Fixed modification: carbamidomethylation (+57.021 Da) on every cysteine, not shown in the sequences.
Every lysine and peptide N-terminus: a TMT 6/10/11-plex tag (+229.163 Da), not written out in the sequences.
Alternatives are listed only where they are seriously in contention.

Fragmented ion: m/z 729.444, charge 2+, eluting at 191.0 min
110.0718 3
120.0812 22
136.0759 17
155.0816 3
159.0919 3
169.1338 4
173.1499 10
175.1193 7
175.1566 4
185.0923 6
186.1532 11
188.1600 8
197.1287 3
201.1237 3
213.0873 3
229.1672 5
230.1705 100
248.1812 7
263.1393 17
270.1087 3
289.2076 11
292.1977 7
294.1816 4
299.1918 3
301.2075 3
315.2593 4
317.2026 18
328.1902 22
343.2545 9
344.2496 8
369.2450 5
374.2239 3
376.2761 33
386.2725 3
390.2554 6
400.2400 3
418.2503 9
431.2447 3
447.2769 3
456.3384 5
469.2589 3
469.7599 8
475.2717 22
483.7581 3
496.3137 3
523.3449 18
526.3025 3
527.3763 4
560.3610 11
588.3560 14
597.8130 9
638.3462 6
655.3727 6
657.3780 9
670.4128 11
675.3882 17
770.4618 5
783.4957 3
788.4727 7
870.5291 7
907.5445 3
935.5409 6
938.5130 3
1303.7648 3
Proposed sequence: STGISLFFK [99%]
Elemental formula: C64[13C]8H114N12[15N]2O17
Calculated mass: 1456.8695 Da
Matched intensity: 58%
Marked peaks:
110.0718 3 none
120.0812 22 immonium F
136.0759 17 none
155.0816 3 none
159.0919 3 none
169.1338 4 none
173.1499 10 none
175.1193 7 none
175.1566 4 none
185.0923 6 none
186.1532 11 none
188.1600 8 none
197.1287 3 none
201.1237 3 none
213.0873 3 none
229.1672 5 none
230.1705 100 whole tag
248.1812 7 none
263.1393 17 none
270.1087 3 none
289.2076 11 a1
292.1977 7 none
294.1816 4 none
299.1918 3 none
301.2075 3 none
315.2593 4 none
317.2026 18 b1
328.1902 22 none
343.2545 9 none
344.2496 8 none
369.2450 5 none
374.2239 3 none
376.2761 33 y1
386.2725 3 none
390.2554 6 a2
400.2400 3 b2-H2O
418.2503 9 b2
431.2447 3 none
447.2769 3 a3
456.3384 5 none
469.2589 3 none
469.7599 8 none
475.2717 22 b3
483.7581 3 none
496.3137 3 none
523.3449 18 y2
526.3025 3 none
527.3763 4 none
560.3610 11 a4
588.3560 14 b4
597.8130 9 none
638.3462 6 none
655.3727 6 none
657.3780 9 b5-H2O
670.4128 11 y3
675.3882 17 b5
770.4618 5 b6-H2O
783.4957 3 y4
788.4727 7 b6
870.5291 7 y5
907.5445 3 a7
935.5409 6 b7
938.5130 3 none
1303.7648 3 none

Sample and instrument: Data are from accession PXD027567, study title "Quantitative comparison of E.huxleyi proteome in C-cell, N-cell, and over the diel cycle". Origin (species): Emiliania huxleyi. The digest was prepared with trypsin. The peptide ions were fragmented by HCD; the mass spectrometer was Q Exactive HF.